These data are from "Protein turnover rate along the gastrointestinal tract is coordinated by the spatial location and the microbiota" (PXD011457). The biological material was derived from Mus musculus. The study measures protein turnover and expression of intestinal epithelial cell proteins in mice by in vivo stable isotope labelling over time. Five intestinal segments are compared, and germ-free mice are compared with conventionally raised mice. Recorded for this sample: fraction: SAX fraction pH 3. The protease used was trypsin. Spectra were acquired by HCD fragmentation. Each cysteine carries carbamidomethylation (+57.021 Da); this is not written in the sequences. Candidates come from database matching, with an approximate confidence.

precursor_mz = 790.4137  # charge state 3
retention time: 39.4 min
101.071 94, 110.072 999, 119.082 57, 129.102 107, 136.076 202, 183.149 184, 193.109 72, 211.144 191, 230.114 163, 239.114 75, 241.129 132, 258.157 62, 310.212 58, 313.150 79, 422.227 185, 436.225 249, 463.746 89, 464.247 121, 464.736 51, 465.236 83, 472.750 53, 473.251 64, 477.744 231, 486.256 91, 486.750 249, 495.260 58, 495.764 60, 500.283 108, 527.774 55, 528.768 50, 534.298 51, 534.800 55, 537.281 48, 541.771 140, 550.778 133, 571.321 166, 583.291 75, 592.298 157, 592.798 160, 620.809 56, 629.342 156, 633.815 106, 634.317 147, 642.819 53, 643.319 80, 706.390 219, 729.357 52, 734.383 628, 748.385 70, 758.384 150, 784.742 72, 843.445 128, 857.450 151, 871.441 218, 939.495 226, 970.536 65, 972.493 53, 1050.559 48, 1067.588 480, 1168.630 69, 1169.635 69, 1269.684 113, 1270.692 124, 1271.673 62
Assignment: TRLEAYHTQTTPLVEYYRK, probability 99%
Modifications: none
Precursor mass error: +0.7 ppm
Matched intensity: 78%
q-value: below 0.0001
Protein's organism: Mus musculus
Fragment assignments:
ion	m/z
immonium Q	101.071
immonium H	110.072
y1-18	129.102
immonium Y	136.076
internal PL-28	183.149
internal PL	211.144
internal TQ	230.114
internal HT	239.114
b2-17	241.129
b2	258.157
internal PLV	310.212
b7^2	436.225
b8-18^2	477.744
b8^2	486.750
b4	500.283
y8^2	534.298
y8^2 isotope	534.800
b9-18^2	541.771
b9^2	550.778
b5	571.321
b10-18^2	592.298
b10-18^2 isotope	592.798
y4	629.342
b11-18^2	642.819
b11-17^2	643.319
a6	706.390
b6	734.383
b13-17^2	748.385
y5	758.384
p-17^3	784.742
a7	843.445
y6	857.450
b7	871.441
y7	970.536
b8	972.493
y8-17	1050.559
y8	1067.588
y9	1168.630
y9 isotope	1169.635
y10	1269.684
y10 isotope	1270.692